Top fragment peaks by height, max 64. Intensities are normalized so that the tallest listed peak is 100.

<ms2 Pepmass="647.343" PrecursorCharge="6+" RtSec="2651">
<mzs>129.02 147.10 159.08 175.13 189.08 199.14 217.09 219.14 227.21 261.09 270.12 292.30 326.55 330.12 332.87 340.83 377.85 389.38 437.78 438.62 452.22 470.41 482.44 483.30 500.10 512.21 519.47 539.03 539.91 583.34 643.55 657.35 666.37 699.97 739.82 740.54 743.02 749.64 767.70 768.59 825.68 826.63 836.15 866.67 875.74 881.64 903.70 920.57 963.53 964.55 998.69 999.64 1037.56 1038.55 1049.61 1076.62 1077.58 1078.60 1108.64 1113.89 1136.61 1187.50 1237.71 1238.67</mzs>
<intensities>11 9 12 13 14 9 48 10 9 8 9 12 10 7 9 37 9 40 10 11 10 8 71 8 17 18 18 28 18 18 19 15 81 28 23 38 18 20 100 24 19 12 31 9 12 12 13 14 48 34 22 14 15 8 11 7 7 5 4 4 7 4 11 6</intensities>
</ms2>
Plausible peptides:
* ISREPPPPYVTPATFETPEVHPGSAVLGNKPRPQGR (0.90)
Matched intensity: 42% | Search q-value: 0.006 | Protein: Splicing factor ESS-2 homolog (Ess2, O70279) | Measured neutral mass: 3878.014 Da
Fragment annotation: y1 at 175.13; b5^2 at 292.30; b6^2 at 340.83; b7^2 at 389.38; b8^2 at 437.78; b9^2 at 519.47; b5 at 583.34; y19^3 at 666.37; y20^3 at 699.97; y21^3 at 743.02; y15^2 at 767.70; y23^3 at 825.68; y16^2 at 836.15; y25^3 at 881.64; y19^2 at 998.69; b9 at 1037.56; b9 13C at 1038.55; a10 at 1108.64; y21^2 at 1113.89; b10 at 1136.61; y22^2 at 1187.50; b11 or y23^2 at 1237.71

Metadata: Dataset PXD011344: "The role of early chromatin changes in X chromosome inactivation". Sample organism: Mus musculus. Protein digestion was performed with trypsin. The instrument was Orbitrap Fusion, and the fragmentation method was HCD. The fragment scans are low resolution (about ±0.5 m/z).